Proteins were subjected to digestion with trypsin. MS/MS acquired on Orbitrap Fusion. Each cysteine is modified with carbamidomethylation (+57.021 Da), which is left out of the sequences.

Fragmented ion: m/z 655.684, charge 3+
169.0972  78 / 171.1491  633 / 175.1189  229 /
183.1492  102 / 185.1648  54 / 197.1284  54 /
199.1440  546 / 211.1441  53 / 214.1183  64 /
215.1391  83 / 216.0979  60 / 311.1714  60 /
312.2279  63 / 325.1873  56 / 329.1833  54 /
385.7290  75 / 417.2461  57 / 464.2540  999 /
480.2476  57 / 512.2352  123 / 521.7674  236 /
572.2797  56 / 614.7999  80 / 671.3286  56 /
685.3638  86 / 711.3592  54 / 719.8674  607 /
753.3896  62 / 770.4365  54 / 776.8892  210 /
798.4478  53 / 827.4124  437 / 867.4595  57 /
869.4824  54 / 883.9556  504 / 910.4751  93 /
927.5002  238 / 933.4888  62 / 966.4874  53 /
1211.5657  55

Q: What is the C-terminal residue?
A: It is arginine (R).

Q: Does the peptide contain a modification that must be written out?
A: No, nothing to report.

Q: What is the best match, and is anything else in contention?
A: VVITNPIADDPQRELER (prob. 0.99)

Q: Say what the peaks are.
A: 171.1491 is a2, 175.1189 is y1, 183.1492 is PI-CO internal, 197.1284 is IT-H2O internal, 199.1440 is b2, 211.1441 is PI internal, 215.1391 is IT internal, 216.0979 is TN internal, 311.1714 is ITN-H2O internal, 312.2279 is b3, 325.1873 is NPI internal, 329.1833 is ITN internal, 417.2461 is y3, 464.2540 is y7++, 512.2352 is PIADD internal, 521.7674 is y8++, 614.7999 is y10++, 685.3638 is y5-NH3, 711.3592 is y12-NH3++, 719.8674 is y12++, 753.3896 is PQRELE internal, 776.8892 is y13++, 827.4124 is y14++, 883.9556 is y15++, 910.4751 is y7-NH3, 927.5002 is y7, 933.4888 is y16++, 1211.5657 is y10-NH3